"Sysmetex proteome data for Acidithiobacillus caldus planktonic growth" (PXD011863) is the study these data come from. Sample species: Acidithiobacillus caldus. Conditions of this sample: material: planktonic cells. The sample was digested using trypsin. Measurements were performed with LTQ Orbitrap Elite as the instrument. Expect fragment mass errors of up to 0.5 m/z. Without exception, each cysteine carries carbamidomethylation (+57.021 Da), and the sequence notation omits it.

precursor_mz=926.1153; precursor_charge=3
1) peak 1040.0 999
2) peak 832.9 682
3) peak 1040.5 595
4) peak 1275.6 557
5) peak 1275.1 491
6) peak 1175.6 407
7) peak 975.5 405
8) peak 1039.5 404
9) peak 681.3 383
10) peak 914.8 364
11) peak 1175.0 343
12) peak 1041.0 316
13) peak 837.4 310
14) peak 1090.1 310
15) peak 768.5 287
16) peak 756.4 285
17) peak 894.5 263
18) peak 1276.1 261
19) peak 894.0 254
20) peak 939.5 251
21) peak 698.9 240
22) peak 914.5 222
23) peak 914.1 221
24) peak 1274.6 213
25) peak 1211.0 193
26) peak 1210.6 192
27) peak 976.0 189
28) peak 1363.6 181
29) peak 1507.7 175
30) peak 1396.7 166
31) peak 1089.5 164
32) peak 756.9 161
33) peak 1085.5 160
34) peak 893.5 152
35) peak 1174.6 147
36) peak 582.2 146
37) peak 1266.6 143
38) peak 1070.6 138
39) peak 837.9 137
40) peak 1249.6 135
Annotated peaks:
1396.7 y12
698.9 y12^2
837.4 y14^2 +YN
894.0 y15^2 +L
975.5 y16^2 +Y
1040.0 y17^2 +E
1089.5 y18^2 +V
1175.0 y20^2 +GN
1211.0 y21^2 +A
1275.1 y22^2 +E
1266.6 b11
582.2 b6-NH3
681.3 b7-NH3
1085.5 b10-H2O
1249.6 b11-NH3
Best hit: QVEAGNVEYLYNPELATNQHIN(+0.98)MK, outside chance; alternatively QVEAGNVEYLYNPELATN(+0.98)QHINMK, outside chance; alternatively QVEAGNVEYLYNPELATNQ(+0.98)HINMK, outside chance
Localization is not certain.